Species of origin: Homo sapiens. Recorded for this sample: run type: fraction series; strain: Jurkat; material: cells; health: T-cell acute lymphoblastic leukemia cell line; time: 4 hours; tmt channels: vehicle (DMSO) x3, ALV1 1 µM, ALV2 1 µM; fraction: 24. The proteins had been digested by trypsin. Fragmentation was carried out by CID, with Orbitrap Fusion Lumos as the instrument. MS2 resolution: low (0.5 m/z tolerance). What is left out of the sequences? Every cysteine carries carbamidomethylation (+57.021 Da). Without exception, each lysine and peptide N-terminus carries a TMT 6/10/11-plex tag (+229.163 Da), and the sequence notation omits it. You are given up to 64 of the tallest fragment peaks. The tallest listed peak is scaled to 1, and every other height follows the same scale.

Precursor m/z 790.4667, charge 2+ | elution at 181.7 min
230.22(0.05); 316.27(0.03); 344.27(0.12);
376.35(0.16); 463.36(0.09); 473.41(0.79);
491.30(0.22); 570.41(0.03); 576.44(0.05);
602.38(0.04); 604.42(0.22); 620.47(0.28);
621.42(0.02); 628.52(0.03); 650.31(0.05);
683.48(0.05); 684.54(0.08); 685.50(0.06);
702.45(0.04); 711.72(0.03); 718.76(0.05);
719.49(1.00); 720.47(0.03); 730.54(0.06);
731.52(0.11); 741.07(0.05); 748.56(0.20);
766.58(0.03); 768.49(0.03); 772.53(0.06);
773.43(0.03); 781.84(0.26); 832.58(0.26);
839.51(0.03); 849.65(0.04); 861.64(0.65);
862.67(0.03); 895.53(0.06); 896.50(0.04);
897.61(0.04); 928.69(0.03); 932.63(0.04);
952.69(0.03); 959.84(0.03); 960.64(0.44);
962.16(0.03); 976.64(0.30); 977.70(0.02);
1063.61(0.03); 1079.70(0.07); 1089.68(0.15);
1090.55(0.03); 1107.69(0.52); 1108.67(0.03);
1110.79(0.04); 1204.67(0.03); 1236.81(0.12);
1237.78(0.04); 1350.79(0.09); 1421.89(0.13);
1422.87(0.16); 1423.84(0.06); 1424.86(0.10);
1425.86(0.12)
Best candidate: NFIDIQFPK
Probability correct: 99%
Modifications: only the fixed ones
Error: +0.8 ppm
Explained intensity: 79%
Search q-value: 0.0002
Protein: GRB2-related adapter protein 2 (GRAP2, O75791)
Position in protein: 49-57
Observed mass: 1578.919 Da
Order not fixed by the main ion series: none
Fragment matches:
a1	316.27
b1	344.27
y1	376.35
a2	463.36
y2	473.41
b2	491.30
a3	576.44
y3-H2O	602.38
b3	604.42
y3	620.47
y3 13C	621.42
b4-NH3	702.45
b4	719.49
b4 13C	720.47
y4-H2O	730.54
y4-NH3	731.52
y4	748.56
parent-H2O++	781.84
b5	832.58
y5	861.64
y5 13C	862.67
a6	932.63
b6	960.64
y6	976.64
y6 13C	977.70
a7	1079.70
y7	1089.68
b7	1107.69
b7 13C	1108.67
b8	1204.67
y8	1236.81
y8 13C	1237.78